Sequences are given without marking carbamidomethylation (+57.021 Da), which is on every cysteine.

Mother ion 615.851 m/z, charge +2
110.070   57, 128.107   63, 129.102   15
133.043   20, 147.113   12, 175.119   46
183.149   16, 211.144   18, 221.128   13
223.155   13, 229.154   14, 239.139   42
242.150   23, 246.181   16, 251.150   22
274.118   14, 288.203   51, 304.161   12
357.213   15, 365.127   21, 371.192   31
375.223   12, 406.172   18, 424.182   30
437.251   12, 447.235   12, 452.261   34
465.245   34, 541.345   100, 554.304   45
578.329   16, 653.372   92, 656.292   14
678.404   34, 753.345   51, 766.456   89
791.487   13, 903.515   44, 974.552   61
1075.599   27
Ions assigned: {"y1": 175.119, "y2": 288.203, "y4": 554.304, "y5": 653.372, "y6": 766.456, "y7": 903.515, "y7^2+": 452.261, "y8": 974.552, "y9": 1075.599, "b4": 465.245, "b5": 578.329, "b2-H2O": 239.139, "b4-H2O": 447.235, "a1": 128.107, "a2": 229.154, "a4": 437.251, "HL-CO internal": 223.155, "HL internal": 251.150, "Imm-H": 110.070}
Potential peptides:
1. [Acetyl]-ITAHLVHELR	secure
Formula: C55H91N17O15
Species: Homo sapiens

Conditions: Origin (species): Homo sapiens. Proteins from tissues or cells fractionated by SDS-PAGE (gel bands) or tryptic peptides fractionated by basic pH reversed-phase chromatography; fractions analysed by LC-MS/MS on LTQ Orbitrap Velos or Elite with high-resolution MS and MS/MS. Conditions of this sample: clinical group: histologically normal; time: adult; material: heart; extract: SDS-PAGE gel protein fractionation; method: gel fractionation, LTQ Orbitrap Elite; fraction: 14. Digestion was done with trypsin. Fragmentation by HCD.